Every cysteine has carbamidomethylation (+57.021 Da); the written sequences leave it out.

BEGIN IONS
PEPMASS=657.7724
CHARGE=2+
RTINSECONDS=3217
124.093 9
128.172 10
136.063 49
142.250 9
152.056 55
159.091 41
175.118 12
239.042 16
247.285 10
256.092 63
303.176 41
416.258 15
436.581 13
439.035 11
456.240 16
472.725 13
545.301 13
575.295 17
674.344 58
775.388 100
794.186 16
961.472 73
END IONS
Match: S(ph)ADWTEELGAR
Conf.: 99%
Chemical formula: C52H80N15O23P
Calculated mass: 1313.5289 Da
Error: +1.0 ppm
Cleavages seen: 8 of 10
Species: Homo sapiens
Observed mass: 1313.530 Da
Labelled peaks: y1 at 175.118 | y3 at 303.176 | y4 at 416.258 | y5 at 545.301 | y6 at 674.344 | y7 at 775.388 | y8 at 961.472 | b2 at 239.042 | y8-NH3++ at 472.725 | b3-H3PO4 at 256.092 | W immonium at 159.091

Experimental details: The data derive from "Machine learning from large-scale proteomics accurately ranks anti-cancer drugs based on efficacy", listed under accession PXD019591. Origin (species): Homo sapiens. The sample: material: cancer cell line. Protein cleavage by trypsin. Acquisition was done on Q Exactive Plus.